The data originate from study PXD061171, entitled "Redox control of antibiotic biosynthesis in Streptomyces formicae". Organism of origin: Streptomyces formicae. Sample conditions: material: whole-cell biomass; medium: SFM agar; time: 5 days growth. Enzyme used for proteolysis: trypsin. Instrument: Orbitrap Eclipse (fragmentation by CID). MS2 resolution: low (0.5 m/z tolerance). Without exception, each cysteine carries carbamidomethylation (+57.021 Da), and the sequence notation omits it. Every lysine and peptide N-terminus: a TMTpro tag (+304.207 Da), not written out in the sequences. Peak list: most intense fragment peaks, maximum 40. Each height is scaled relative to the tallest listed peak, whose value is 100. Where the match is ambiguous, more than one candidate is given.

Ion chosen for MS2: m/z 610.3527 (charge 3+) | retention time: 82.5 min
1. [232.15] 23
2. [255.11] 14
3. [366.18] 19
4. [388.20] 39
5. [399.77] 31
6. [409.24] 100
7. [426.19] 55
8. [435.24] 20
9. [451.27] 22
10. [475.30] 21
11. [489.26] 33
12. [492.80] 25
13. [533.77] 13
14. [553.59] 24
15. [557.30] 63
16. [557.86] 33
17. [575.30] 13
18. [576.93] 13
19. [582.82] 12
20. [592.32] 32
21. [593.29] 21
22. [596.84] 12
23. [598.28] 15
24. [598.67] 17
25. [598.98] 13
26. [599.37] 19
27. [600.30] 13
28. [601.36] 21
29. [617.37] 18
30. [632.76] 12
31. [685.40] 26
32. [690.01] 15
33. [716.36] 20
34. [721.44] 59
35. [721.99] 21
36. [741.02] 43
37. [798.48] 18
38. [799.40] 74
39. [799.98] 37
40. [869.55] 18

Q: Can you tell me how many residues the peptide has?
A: Number of residues: 15.

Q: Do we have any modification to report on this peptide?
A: No, none.

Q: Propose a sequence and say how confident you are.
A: GIPLIADEVQTGVGR
Confidence: high, 99%
Other possibilities: none found

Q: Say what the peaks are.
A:
y2 232.15
y4 388.20
y5 489.26
y6 617.37
y7 716.36
b2 475.30
b4 685.40
b5 798.48
b6 869.55
b7++ 492.80
b8++ 557.30
b11++ 721.44
b13++ 799.40
b12-H2O++ 741.02

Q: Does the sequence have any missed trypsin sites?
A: Zero missed sites.

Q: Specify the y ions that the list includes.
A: y2, y4, y5, y6 and y7.